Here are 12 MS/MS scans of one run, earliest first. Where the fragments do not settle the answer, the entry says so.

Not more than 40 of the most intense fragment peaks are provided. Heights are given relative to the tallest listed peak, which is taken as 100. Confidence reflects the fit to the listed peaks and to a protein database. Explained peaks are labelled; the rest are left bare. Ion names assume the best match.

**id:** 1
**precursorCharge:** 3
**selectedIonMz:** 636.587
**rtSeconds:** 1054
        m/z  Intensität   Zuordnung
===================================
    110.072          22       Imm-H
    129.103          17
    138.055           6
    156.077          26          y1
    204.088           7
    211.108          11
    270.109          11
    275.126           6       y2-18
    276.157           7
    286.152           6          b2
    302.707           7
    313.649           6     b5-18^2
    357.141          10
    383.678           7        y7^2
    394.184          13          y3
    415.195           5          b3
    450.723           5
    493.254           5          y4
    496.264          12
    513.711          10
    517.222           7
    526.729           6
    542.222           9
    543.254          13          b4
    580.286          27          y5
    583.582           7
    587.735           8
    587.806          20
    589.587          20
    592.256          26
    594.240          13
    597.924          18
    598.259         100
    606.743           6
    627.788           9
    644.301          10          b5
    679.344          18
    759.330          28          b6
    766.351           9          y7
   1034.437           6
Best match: REEQTDTS[Phospho]DGESVTHH
Estimated confidence: 0.55
Runners-up: REEQTDT[Phospho]SDGESVTHH, 0.45
These differ only in where the modification sits.

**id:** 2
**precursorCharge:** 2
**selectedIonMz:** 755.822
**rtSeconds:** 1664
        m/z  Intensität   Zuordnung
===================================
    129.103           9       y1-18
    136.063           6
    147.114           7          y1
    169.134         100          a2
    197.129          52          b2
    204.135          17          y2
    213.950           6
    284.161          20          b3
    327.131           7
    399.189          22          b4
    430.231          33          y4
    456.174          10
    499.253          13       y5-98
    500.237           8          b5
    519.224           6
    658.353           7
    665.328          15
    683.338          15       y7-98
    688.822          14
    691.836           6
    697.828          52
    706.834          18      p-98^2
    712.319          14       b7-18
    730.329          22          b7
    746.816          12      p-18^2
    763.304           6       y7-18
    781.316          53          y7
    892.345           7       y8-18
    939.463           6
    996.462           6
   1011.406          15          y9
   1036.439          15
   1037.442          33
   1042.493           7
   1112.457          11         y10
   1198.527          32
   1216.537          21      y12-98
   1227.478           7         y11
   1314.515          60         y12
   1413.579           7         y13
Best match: PVSDTTEPSS[Phospho]PEGK
Estimated confidence: 0.95
Runners-up: none in contention
Calculated mass: 1509.6236 Da

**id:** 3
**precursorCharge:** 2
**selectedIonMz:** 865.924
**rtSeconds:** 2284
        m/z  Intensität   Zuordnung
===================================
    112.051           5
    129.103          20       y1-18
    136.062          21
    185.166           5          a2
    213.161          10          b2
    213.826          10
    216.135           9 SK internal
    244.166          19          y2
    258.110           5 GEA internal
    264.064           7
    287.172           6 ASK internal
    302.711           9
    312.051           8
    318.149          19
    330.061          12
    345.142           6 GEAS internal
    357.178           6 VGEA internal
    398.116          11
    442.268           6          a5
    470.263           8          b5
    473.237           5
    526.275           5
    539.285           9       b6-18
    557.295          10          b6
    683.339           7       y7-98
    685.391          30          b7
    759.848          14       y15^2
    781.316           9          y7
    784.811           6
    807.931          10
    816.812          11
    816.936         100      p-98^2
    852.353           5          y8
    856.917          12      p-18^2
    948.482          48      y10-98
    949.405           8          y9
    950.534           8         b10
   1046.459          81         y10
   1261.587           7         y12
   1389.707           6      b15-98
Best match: LVGEASKPPAPSEGS[Phospho]PK
Estimated confidence: 0.85
Runners-up: LVGEASKPPAPS[Phospho]EGSPK, 0.15
These differ only in where the modification sits.
Calculated mass: 1729.8288 Da | Termini: one end was not made by the enzyme

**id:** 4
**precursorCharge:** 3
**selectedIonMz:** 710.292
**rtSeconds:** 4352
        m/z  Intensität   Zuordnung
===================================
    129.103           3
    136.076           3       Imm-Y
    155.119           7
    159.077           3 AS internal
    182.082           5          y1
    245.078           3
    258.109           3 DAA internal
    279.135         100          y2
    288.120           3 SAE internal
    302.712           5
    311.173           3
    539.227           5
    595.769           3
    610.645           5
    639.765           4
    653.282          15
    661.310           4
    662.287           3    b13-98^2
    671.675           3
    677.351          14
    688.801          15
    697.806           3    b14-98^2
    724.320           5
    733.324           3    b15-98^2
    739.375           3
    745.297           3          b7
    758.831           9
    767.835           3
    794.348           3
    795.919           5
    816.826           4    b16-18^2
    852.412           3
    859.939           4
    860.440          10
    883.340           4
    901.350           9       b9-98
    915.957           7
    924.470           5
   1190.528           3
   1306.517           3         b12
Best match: TATC[Carbamidomethyl]HSSSS[Phospho]PPIDAASAEPY
Estimated confidence: 0.70
Runners-up: TATC[Carbamidomethyl]HSSS[Phospho]SPPIDAASAEPY, 0.15
These differ only in where the modification sits.

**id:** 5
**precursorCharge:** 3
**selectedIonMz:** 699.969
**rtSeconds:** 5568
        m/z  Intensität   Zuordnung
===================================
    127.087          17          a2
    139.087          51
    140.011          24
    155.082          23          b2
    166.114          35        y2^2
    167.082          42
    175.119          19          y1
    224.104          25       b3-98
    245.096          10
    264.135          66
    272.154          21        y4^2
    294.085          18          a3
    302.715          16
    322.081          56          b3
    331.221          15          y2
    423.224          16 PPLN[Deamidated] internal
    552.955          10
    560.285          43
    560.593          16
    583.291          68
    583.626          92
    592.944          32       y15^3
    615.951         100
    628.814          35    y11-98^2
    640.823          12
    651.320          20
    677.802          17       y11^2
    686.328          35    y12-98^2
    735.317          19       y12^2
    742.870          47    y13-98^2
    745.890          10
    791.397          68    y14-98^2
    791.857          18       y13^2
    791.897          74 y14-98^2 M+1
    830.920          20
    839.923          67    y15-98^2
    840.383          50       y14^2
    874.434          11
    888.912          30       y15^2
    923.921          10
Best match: GPS[Phospho]PPLN[Deamidated]GNILSC[Carbamidomethyl]S[Phospho]PDRR
Estimated confidence: 0.60
Runners-up: none in contention

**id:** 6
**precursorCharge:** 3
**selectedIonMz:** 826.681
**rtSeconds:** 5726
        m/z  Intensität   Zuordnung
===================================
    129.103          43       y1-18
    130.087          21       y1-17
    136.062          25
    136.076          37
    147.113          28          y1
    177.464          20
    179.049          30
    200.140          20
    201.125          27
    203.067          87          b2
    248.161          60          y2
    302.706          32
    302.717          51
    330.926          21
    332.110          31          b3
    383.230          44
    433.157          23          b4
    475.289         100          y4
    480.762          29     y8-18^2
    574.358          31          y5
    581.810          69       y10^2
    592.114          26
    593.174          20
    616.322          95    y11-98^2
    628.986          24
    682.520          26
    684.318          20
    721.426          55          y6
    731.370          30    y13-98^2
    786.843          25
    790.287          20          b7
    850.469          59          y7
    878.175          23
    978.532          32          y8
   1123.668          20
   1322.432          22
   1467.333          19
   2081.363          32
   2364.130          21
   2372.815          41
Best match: SDETNNEETES[Phospho]PSQEFVNITK
Estimated confidence: 0.95
Runners-up: none in contention
Calculated mass: 2477.0119 Da | Termini: one end was not made by the enzyme

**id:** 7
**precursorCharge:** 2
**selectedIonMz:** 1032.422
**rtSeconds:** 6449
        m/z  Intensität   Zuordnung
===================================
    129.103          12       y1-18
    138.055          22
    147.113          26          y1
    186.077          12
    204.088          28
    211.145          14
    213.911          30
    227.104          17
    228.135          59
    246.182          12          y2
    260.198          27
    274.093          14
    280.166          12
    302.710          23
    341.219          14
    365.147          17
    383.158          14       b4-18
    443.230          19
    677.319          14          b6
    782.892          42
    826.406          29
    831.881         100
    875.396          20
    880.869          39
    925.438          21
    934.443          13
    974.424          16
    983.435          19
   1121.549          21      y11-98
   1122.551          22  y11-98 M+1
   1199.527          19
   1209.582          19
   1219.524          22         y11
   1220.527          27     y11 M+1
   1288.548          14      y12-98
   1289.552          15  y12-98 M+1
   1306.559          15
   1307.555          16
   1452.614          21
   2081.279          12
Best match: ESSPLYS[Phospho]PTFSDS[Phospho]TSAVK selected as M+1
Estimated confidence: 0.10
Runners-up: ESSPLYS[Phospho]PTFSDSTS[Phospho]AVK selected as M+1, 0.10; ESS[Phospho]PLYSPTFSDS[Phospho]TSAVK selected as M+1, 0.05; ESS[Phospho]PLYSPTFSDSTS[Phospho]AVK selected as M+1, 0.05
These differ only in where the modification sits.

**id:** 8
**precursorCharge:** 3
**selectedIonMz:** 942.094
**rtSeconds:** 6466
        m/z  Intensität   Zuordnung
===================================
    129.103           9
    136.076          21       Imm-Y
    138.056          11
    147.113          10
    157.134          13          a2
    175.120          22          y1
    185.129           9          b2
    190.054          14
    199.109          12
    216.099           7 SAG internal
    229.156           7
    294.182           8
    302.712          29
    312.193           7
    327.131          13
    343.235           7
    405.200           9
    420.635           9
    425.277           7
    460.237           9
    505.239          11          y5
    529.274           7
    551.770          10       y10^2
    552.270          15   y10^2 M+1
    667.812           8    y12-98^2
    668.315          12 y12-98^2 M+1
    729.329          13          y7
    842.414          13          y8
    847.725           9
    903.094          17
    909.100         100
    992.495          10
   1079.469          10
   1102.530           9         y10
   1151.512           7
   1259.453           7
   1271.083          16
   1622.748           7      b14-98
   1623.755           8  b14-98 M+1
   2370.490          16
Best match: AIYDIDRPDMISYS[Phospho]PYISHSAGDR selected as M+2
Estimated confidence: 0.85
Runners-up: none in contention
Calculated mass: 2821.2419 Da

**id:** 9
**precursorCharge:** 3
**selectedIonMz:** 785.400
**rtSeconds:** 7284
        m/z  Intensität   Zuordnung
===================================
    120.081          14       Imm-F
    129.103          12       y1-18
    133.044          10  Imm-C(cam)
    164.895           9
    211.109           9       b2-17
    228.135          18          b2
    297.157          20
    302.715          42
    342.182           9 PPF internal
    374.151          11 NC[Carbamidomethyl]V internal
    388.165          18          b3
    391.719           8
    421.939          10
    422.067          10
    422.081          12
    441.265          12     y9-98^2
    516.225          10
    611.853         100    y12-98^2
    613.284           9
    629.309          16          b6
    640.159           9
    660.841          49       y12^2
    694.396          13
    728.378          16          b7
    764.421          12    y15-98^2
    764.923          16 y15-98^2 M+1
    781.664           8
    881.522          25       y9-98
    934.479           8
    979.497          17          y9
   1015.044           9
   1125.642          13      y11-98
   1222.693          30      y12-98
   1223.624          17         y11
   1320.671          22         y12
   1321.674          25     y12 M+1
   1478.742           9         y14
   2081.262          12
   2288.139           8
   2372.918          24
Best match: INC[Carbamidomethyl]VAAVFSAPPFPAAIGS[Phospho]QKK selected as M+1
Estimated confidence: 0.90
Runners-up: none in contention
Calculated mass: 2352.1701 Da

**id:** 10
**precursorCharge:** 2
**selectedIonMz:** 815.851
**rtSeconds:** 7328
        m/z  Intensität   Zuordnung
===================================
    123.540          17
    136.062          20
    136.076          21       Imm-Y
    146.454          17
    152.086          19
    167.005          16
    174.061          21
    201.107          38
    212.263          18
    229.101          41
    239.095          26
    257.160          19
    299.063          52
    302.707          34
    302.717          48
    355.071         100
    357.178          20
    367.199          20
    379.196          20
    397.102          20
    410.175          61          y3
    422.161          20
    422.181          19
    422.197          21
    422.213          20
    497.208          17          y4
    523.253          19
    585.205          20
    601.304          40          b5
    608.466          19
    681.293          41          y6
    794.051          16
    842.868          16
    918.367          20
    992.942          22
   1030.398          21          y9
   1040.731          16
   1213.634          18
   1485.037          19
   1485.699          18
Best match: ILDQMPAT[Phospho]PSSPMY
Estimated confidence: 0.80
Runners-up: none in contention

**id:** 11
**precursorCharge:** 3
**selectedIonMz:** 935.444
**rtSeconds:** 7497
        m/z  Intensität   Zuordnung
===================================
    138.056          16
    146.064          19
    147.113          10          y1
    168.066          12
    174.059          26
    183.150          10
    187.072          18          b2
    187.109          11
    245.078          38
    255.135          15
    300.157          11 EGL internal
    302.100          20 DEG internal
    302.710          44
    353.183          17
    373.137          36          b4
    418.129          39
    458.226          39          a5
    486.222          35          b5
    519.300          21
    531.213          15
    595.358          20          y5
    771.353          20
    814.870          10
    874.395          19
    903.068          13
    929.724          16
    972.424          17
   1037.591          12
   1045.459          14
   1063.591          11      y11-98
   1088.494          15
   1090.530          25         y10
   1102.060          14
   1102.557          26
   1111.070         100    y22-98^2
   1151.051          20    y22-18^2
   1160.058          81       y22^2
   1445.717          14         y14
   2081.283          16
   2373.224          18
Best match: ADEGLPANESFLN[Deamidated]GNLAGAS[Phospho]LSPLHTK
Estimated confidence: 0.75
Runners-up: ADEGLPAN[Deamidated]ESFLNGNLAGAS[Phospho]LSPLHTK, 0.15

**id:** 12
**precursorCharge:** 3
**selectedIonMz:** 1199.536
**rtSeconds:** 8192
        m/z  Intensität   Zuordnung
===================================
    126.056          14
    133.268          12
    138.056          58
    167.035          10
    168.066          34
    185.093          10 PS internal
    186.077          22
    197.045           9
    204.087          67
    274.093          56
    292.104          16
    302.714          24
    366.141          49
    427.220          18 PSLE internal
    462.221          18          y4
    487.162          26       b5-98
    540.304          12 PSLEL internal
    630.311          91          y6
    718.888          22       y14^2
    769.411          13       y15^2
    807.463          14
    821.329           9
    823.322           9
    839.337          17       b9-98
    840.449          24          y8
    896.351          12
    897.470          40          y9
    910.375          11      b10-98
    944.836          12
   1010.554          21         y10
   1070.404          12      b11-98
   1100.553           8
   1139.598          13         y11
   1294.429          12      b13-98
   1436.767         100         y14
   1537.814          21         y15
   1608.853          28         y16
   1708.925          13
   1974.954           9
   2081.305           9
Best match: C[Carbamidomethyl]GEAS[Phospho]PPSAAC[Carbamidomethyl]GS[Phospho]PASQLVATPSLELGPIPAGEEK selected as M+1
Estimated confidence: 0.70
Runners-up: C[Carbamidomethyl]GEAS[Phospho]PPSAAC[Carbamidomethyl]GSPAS[Phospho]QLVATPSLELGPIPAGEEK selected as M+1, 0.10; C[Carbamidomethyl]GEASPPS[Phospho]AAC[Carbamidomethyl]GS[Phospho]PASQLVATPSLELGPIPAGEEK selected as M+1, 0.05
These differ only in where the modification sits.

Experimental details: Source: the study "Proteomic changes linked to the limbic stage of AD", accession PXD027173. Species: Homo sapiens. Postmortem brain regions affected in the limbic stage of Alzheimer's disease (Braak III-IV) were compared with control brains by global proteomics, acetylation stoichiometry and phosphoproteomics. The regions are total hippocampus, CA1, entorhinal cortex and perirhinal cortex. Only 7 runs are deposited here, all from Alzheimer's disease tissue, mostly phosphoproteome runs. Cryostat sections lysed in SDS/DTT, alkylated, ethanol precipitated; lysines chemically acetylated with NAS-d3 for global/acetylome, or Fe(III)-IMAC phosphopeptide enrichment; tryptic digestion; nanoLC C18 on Q Exactive HF-X, top20 or top15 DDA. Experimental condition: material: brain tissue, perirhinal cortex; clinical group: Alzheimer's disease (Braak stage III-IV); extract: Fe(III)-IMAC phosphopeptide enrichment. The proteins had been digested by trypsin. Note that fragmentation was by HCD.